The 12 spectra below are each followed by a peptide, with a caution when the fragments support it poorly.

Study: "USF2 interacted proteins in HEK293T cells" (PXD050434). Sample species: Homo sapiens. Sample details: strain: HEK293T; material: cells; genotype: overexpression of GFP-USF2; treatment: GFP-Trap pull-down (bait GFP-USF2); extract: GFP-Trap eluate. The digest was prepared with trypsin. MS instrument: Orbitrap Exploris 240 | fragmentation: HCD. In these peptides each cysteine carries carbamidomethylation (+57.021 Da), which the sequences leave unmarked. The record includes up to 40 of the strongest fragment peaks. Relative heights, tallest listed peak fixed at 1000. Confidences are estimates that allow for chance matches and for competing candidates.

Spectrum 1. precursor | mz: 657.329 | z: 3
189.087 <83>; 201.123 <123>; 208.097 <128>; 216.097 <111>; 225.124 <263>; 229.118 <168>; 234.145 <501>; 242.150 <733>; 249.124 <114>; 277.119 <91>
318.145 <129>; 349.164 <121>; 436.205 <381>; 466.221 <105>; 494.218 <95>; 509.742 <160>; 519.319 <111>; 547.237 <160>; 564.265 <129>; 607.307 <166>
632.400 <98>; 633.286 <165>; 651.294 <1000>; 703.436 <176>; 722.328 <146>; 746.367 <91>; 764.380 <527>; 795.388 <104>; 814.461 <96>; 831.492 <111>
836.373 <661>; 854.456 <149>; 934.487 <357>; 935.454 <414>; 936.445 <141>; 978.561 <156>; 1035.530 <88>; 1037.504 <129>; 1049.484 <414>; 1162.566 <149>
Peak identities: y2+ at 234.145, y4+ at 436.205, y5+ at 564.265, y6+ at 651.294, y7+ at 764.380, y9+ at 934.487, y10+ at 1035.530, b2+ at 242.150, b4+ at 494.218, b5+ at 607.307, b6+ at 722.328, b7+ at 836.373, b8+ at 935.454, y5-NH3+ at 547.237, y6-H2O+ at 633.286, y7-H2O+ at 746.367, b2-NH3+ at 225.124, a4+ at 466.221, int. VT at 201.123, int. SQ at 216.097, int. LD at 229.118
Interpretation: LQVELDNVTGLLSQSDSK with an aluminium ion in place of three protons (+23.958 Da) (unlocalised) 90%

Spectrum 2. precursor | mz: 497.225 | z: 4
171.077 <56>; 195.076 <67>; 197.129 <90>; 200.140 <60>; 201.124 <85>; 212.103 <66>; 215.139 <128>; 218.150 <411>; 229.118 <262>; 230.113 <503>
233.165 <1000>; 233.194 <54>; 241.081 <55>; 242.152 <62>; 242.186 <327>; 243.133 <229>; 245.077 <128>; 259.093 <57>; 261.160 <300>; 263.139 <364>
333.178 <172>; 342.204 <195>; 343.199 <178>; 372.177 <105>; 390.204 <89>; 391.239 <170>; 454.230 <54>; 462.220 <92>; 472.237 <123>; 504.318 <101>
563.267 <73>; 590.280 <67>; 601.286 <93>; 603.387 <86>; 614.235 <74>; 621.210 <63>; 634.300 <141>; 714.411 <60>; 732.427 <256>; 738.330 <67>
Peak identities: y2+ at 218.150, y3+ at 333.178, y4+ at 462.220, y5+ at 563.267, y6+ at 634.300, b2+ at 230.113, b3+ at 343.199, b4+ at 472.237, b6+ at 738.330, y2-H2O+ at 200.140, y2-NH3+ at 201.124, b2-H2O+ at 212.103, b4-H2O+ at 454.230
Interpretation: TQLEELEDELQATEDAK with an aluminium ion in place of three protons (+23.958 Da) (unlocalised) 90%

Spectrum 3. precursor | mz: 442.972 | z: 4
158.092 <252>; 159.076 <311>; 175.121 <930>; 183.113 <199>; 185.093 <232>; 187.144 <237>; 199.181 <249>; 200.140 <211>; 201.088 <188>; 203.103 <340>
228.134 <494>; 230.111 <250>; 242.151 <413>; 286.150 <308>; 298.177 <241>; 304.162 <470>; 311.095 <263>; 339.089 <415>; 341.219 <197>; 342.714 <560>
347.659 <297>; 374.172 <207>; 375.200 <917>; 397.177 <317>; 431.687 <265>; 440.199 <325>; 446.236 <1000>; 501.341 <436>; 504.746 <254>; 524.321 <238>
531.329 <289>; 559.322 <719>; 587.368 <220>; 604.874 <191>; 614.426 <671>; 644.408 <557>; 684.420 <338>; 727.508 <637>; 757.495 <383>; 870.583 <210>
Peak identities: y1+ at 175.121, y2+ at 304.162, y3+ at 375.200, y4+ at 446.236, y5+ at 559.322, b2+ at 203.103, y1-NH3+ at 158.092, y2-H2O+ at 286.150, y6-H2O++ at 347.659, y8-H2O++ at 440.199, b2-H2O+ at 185.093, b3-H2O+ at 298.177, int. NAE[Cation:Al] at 339.089, int. LQV at 341.219
Interpretation: TTLQVDTLNAELAAER plus an aluminium ion in place of three protons (+23.958 Da), site not determined 40%

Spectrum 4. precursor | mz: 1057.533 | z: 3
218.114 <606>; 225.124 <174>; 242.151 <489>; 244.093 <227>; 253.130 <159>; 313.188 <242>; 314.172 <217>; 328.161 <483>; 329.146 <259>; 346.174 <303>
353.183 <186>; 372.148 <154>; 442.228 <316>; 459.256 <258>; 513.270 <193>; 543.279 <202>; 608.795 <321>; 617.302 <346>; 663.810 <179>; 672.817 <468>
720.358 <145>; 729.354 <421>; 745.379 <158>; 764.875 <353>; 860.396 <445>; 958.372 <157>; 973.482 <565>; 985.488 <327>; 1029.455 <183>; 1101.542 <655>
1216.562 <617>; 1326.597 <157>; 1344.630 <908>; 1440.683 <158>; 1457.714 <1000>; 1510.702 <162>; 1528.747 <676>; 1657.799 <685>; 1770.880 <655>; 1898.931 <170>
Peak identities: y8+ at 973.482, y9+ at 1101.542, y10+ at 1216.562, y10++ at 608.795, y11+ at 1344.630, y11++ at 672.817, y12+ at 1457.714, y12++ at 729.354, y11-H2O++ at 663.810, y12-NH3+ at 1440.683, y12-H2O++ at 720.358
Interpretation: EELPLDYHQYVVPKIQDQDSPREQNK picked at isotope +2 60%

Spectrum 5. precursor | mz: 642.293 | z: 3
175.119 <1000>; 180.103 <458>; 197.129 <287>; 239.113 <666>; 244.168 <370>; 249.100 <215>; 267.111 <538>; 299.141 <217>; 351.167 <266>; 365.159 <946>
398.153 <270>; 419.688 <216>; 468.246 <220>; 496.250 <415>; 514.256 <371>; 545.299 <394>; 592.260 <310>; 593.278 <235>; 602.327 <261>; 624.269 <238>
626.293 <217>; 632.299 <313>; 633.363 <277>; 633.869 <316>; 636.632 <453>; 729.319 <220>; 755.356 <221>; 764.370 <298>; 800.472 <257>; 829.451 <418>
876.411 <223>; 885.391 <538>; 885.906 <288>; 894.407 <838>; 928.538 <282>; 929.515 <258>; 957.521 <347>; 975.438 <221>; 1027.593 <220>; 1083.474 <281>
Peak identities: y1+ at 175.119, y4+ at 496.250, y9+ at 1083.474, y13++ at 764.370, y15++ at 894.407, b2+ at 267.111, b3+ at 398.153, b5+ at 592.260, b6+ at 729.319, b6++ at 365.159, y13-H2O++ at 755.356, y15-H2O++ at 885.391, y15-NH3++ at 885.906, b2-H2O+ at 249.100, a2+ at 239.113
Interpretation: HEMPPHIYAISESAYR plus an aluminium ion in place of three protons (+23.958 Da), site not determined 90%

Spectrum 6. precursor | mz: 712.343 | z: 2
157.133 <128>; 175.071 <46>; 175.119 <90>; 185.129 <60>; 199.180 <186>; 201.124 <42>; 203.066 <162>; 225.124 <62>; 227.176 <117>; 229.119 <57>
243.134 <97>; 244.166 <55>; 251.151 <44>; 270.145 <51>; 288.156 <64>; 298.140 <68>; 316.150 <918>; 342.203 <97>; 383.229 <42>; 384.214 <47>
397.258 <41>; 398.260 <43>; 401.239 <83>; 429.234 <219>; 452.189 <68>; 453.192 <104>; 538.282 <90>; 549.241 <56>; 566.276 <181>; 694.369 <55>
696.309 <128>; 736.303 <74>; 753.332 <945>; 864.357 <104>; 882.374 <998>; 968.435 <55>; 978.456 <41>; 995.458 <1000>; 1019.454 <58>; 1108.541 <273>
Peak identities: y1+ at 175.119, y4+ at 549.241, y5+ at 696.309, y6+ at 753.332, y7+ at 882.374, y8+ at 995.458, y9+ at 1108.541, b2+ at 203.066, b3+ at 316.150, b4+ at 429.234, y6-NH3+ at 736.303, y7-H2O+ at 864.357, b3-H2O+ at 298.140, a2+ at 175.071, a3+ at 288.156, a4+ at 401.239, int. LL-CO at 199.180, int. DL-CO at 201.124, int. LE-H2O at 225.124, int. LL at 227.176, int. DL at 229.119, int. LE at 243.134, int. DLL at 342.203
Interpretation: SDLLLEGFNN[Ammonia-loss]YR 35%; alternatively SDLLLEGFN[Ammonia-loss]NYR 35%
Too few site-determining ions to place the modification firmly.

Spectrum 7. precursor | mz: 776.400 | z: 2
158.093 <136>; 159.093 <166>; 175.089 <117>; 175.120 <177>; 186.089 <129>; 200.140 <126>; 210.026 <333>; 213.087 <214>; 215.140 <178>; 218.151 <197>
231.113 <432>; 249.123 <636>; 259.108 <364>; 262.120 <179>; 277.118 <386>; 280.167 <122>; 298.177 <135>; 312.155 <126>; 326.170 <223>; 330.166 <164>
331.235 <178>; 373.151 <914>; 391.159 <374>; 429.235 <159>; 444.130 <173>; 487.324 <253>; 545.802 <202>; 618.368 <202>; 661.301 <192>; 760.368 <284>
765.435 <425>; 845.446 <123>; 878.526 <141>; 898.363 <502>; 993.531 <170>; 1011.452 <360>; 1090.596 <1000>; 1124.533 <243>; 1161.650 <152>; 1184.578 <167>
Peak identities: y2+ at 218.151, y3+ at 331.235, y5+ at 487.324, y6+ at 618.368, y7+ at 765.435, y8+ at 878.526, y9+ at 993.531, y10+ at 1090.596, y10++ at 545.802, y11+ at 1161.650, b2+ at 277.118, b3+ at 391.159, y2-H2O+ at 200.140, b2-H2O+ at 259.108, b3-H2O+ at 373.151, a2+ at 249.123, int. NA-CO at 158.093, int. NA at 186.089, int. PD at 213.087, int. FN at 262.120, int. PDI at 326.170, int. PDIFMG at 661.301
Interpretation: EFNAPDIFMGVLAK 99%
Modified residues: none
Chemical formula: C72H110N16O20S
Residues the ladder does not order: E1-F2, G10-V11, A13-K14

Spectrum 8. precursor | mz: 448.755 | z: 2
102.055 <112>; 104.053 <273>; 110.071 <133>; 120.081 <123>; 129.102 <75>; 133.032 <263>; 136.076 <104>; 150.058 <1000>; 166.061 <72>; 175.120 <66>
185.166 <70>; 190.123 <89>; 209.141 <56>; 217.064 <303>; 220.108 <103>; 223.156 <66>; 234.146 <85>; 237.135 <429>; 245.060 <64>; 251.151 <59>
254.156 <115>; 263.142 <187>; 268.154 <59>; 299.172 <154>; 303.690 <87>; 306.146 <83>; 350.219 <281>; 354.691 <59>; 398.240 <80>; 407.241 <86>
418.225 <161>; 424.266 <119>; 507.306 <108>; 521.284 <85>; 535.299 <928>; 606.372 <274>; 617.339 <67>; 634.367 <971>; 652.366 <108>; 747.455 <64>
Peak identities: y1+ at 150.058, y2+ at 263.142, b2+ at 237.135, b3+ at 350.219, b4+ at 407.241, b5+ at 535.299, b5++ at 268.154, b6+ at 634.367, b7+ at 747.455, b6-NH3+ at 617.339, a2+ at 209.141, a5+ at 507.306, a6+ at 606.372, int. HI-CO at 223.156, int. HI at 251.151, int. IGQ at 299.172, int. IGQV at 398.240, M immonium at 104.053, H immonium at 110.071
Interpretation: VHIGQVIM 99%
Modified residues: none
Chemical formula: C40H69N11O10S
Residues the ladder does not order: V1-H2

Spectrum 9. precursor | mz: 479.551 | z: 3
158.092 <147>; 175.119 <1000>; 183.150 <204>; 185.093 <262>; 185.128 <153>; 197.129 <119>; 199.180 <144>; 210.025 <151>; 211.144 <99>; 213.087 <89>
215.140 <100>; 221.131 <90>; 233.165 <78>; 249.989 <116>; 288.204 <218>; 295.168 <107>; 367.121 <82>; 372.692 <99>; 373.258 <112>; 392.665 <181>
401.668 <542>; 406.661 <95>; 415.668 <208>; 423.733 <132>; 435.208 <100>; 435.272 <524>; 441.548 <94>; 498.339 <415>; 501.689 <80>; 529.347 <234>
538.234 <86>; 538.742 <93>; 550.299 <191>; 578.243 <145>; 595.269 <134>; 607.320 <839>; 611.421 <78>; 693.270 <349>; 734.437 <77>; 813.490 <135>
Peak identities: y1+ at 175.119, y2+ at 288.204, y3+ at 435.272, y4+ at 550.299, y5+ at 607.320, y6++ at 372.692, b2+ at 213.087, b5+ at 578.243, b6+ at 693.270, b7++ at 415.668, b9++ at 501.689, y1-NH3+ at 158.092, b7-H2O++ at 406.661, a2+ at 185.093, int. PL-CO at 183.150, int. PL at 211.144
Interpretation: DPLLDDHGDFIR plus an aluminium ion in place of three protons (+23.958 Da), site not determined 90%

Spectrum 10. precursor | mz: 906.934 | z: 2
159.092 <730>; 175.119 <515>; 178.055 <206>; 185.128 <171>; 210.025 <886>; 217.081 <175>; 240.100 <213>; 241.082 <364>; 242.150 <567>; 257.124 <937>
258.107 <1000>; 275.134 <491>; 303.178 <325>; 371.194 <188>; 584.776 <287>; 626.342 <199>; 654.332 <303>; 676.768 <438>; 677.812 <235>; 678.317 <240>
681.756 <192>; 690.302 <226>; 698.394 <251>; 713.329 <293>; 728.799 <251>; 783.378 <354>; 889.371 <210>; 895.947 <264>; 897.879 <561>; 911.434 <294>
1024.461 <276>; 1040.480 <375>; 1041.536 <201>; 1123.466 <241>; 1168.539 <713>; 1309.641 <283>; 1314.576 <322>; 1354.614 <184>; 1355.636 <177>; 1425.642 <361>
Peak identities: y2+ at 275.134, b5+ at 654.332, b6+ at 783.378, b7+ at 911.434, b8+ at 1040.480, b9+ at 1168.539, b9++ at 584.776, b10+ at 1354.614, b10++ at 677.812, b11+ at 1425.642, b11++ at 713.329, y2-H2O+ at 257.124, y2-NH3+ at 258.107, y3-NH3+ at 371.194, a5+ at 626.342, int. AL at 185.128, int. LQ at 242.150, W immonium at 159.092, b10++ isotope at 678.317
Interpretation: FQQHLEQEQWALQQ 99%
Modified residues: none
Chemical formula: C81H117N23O25
Residues the ladder does not order: F1-L5

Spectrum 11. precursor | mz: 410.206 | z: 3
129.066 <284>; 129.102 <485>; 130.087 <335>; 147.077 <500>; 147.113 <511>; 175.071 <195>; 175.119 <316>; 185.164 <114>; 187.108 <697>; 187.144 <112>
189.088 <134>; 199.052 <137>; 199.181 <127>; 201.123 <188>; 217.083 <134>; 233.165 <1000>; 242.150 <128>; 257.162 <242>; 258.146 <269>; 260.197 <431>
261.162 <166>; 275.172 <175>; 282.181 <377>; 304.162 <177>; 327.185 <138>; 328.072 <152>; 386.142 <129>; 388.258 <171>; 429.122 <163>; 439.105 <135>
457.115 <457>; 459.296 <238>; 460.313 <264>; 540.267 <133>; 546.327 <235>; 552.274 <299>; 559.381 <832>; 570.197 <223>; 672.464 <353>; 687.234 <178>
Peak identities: y1+ at 147.113, y2+ at 275.172, y3+ at 388.258, y4+ at 459.296, y5+ at 546.327, b2+ at 175.071, b3+ at 328.072, b4+ at 457.115, b5+ at 570.197, y1-H2O+ at 129.102, y1-NH3+ at 130.087, y2-H2O+ at 257.162, y2-NH3+ at 258.146, b4-H2O+ at 439.105, a2+ at 147.077, a4+ at 429.122
Interpretation: SSEELLSALQK + an aluminium ion in place of three protons (+23.958 Da) (site open) 90%

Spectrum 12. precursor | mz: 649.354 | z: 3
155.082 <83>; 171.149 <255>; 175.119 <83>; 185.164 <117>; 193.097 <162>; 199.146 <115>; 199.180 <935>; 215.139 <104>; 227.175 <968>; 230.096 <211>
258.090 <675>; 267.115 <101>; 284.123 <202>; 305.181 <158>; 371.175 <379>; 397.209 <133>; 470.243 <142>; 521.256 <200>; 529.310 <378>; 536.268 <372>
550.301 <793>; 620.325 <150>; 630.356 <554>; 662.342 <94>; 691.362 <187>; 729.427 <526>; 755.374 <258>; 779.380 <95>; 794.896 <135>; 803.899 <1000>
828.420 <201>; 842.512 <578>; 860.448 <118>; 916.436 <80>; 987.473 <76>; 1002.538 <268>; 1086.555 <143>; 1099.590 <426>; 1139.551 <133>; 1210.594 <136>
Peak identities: y1+ at 175.119, y13++ at 755.374, y15++ at 860.448, b2+ at 227.175, a2+ at 199.180
Interpretation: ILPLDGLQAGYRHISLR plus an aluminium ion in place of three protons (+23.958 Da), site not determined 40%